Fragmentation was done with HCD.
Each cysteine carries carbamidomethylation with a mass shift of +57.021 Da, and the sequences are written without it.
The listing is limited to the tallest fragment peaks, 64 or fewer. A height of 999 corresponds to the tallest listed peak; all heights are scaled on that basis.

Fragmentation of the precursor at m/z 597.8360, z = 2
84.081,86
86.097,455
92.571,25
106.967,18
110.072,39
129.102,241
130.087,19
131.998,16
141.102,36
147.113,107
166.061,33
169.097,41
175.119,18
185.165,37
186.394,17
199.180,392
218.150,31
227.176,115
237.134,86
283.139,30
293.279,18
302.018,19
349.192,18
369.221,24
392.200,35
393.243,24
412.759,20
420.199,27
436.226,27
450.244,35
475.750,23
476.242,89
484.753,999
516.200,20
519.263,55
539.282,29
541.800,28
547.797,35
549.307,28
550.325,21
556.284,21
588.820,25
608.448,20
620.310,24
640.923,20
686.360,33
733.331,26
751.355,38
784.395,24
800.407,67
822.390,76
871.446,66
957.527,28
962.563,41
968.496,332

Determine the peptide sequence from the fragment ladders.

Since the precursor at m/z 597.8360 has charge 2+, its neutral mass is 1193.657 Da.

Here is the y series, read from the C-terminus and starting from water plus a proton (19.018):
y1 147.113: +128.095 = K
y2 218.150: +71.037 = A
y3 349.192: +131.042 = M
y5 549.307: +200.115 = a gap that fits L/I + S, or T + V (order open)
y6 686.360: +137.053 = H
y7 800.407: +114.047 = N
y8 871.446: +71.039 = A
y9 968.496: +97.050 = P
Remaining mass between the last y ion and MH+: 226.17 = tentatively L/I + L/I

These singly charged ions give only part of the sequence: [226.17]PANH[200.115]MAK.

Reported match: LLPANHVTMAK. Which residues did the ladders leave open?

LL accounts for the 226.17 gap (calc. 226.168).
VT accounts for the 200.115 gap (calc. 200.116).
Its calculated mass is 1193.659 Da, and the precursor gives 1193.657.

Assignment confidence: 99%
Peak annotations: 147.113 y1, 218.150 y2, 349.192 y3, 549.307 y5, 686.360 y6, 800.407 y7, 871.446 y8, 436.226 y8(2+), 968.496 y9, 484.753 y9(2+), 227.176 b2, 129.102 y1-H2O, 130.087 y1-NH3, 475.750 y9-H2O(2+), 476.242 y9-NH3(2+), 199.180 a2, 141.102 int. PA-CO, 169.097 int. PA, 237.134 int. HV, 283.139 int. PAN, 420.199 int. PANH, 84.081 imm K-NH3, 86.097 imm L/I, 110.072 imm H